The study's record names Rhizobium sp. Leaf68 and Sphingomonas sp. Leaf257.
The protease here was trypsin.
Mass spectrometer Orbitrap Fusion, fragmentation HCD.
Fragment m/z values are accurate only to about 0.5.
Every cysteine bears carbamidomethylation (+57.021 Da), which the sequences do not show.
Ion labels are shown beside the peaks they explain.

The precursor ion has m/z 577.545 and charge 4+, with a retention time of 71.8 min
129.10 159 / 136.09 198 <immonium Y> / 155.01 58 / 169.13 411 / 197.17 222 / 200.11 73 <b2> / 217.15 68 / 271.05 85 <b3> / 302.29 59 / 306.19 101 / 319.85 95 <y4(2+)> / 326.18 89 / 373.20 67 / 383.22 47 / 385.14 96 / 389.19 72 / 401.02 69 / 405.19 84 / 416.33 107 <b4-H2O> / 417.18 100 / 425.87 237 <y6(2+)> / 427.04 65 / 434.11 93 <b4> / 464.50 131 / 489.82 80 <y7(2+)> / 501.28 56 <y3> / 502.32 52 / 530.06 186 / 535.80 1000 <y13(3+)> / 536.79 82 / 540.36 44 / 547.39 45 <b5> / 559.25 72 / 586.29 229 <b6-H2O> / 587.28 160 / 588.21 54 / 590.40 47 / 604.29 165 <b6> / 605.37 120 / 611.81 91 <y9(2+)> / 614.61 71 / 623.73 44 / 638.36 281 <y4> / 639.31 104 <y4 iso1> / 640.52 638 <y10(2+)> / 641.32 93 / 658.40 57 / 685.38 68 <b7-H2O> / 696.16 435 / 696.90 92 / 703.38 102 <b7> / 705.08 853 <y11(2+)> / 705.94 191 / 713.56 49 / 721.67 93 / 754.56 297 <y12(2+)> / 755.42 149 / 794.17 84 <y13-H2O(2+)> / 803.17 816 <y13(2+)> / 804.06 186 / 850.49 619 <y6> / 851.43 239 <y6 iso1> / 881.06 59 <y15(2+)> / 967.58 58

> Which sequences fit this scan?
QAAYIGVPVEGPFKPDHYRY - 99%